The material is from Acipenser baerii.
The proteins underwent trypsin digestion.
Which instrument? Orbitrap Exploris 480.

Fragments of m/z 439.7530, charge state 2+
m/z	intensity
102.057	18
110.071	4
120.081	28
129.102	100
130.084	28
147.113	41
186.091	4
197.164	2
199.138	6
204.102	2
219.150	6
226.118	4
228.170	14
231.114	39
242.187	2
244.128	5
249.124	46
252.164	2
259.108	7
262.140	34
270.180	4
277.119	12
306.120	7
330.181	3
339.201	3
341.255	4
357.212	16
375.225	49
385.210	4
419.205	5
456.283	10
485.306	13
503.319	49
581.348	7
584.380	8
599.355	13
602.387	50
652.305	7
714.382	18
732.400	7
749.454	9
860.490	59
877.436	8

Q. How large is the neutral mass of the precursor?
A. Using (m/z − 1.00728) × 2, the mass is 877.491 Da.

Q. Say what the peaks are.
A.
147.113  y1+
262.140  y2+
375.225  y3+
503.319  y4+
252.164  y4++
602.387  y5+
749.454  y6+
277.119  b2+
732.400  b6+
129.102  y1-H2O+
130.084  y1-NH3+
244.128  y2-H2O+
357.212  y3-H2O+
485.306  y4-H2O+
584.380  y5-H2O+
259.108  b2-H2O+
599.355  b5-H2O+
714.382  b6-H2O+
102.057  a1+
249.124  a2+
228.170  VK internal
242.187  KL internal
341.255  VKL internal
456.283  VKLD internal
120.081  immonium F

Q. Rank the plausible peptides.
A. EFVKLDK (confidence 0.99)